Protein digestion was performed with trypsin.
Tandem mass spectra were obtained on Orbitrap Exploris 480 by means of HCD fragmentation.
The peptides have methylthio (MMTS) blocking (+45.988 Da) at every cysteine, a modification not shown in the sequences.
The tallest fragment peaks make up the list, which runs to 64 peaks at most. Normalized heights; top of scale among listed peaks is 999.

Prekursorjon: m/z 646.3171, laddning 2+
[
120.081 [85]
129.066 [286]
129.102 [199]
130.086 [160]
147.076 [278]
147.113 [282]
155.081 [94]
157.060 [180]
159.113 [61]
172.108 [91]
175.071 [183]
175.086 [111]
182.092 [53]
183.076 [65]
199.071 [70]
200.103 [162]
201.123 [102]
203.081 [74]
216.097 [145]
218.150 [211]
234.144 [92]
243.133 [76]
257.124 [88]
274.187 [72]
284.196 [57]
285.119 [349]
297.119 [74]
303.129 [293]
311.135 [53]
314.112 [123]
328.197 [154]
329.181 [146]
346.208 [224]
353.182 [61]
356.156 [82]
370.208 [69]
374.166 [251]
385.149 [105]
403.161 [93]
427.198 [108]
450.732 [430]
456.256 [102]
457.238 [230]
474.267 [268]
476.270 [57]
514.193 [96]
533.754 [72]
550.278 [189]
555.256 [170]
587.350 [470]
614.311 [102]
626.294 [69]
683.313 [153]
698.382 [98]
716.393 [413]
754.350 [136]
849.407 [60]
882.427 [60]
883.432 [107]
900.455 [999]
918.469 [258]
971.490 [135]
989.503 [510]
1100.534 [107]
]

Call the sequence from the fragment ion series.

Precursor m/z 646.3171, charge 2+, neutral mass 1290.620 Da.

y series | from C-terminus | start H2O + H+ (19.018):
y1 147.113: +128.095 = K
y2 218.150: +71.037 = A
y3 346.208: +128.058 = Q
y4 474.267: +128.059 = Q
y5 587.350: +113.083 = L/I
y6 716.393: +129.043 = E
y ion 918.469: +202.076 = a mass that would fit A + M, or D + S, or T + T
y ion 989.503: +71.034 = A
Delta (MH+ - last y): 302.12 = a gap, not read here

b series, read from the N-terminus, starting from a proton (1.007):
b2 175.071: +174.064 = possibly S + S
b3 303.129: +128.058 = Q
b4 374.166: +71.037 = A

These steps get as far as (174.064 Da)QA(202.076 Da)ELQQAK, leaving the gaps open. L is written for L/I.

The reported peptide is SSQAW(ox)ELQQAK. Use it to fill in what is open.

SS weighs 174.064, for the gap of 174.064.
W(ox) weighs 202.074, for the gap of 202.076.
Whole peptide: calculated 1290.620 Da, measured 1290.620.

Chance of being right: 90%
Fragment assignments: 900.455 y7-H2O | 989.503 y8 | 587.350 y5 | 450.732 y7-H2O++ | 716.393 y6 | 285.119 b3-H2O | 303.129 b3 | 147.113 y1 | 147.076 a2 | 474.267 y4 | 918.469 y7 | 374.166 b4 | 457.238 y4-NH3 | 346.208 y3 | 218.150 y2 | 129.102 y1-H2O | 550.278 y9-H2O++ | 175.071 b2 | 157.060 b2-H2O | 200.103 internal QA | 130.086 y1-NH3 | 328.197 y3-H2O | 329.181 y3-NH3 | 216.097 internal SQ | 971.490 y8-H2O | 1100.534 y9-NH3 | 385.149 internal AW(ox)E-H2O | 201.123 y2-NH3 | 456.256 y4-H2O | 698.382 y6-H2O | 403.161 internal AW(ox)E | 172.108 internal QA-CO | 257.124 internal QQ | 356.156 b4-H2O | 243.133 internal EL | 370.208 internal LQQ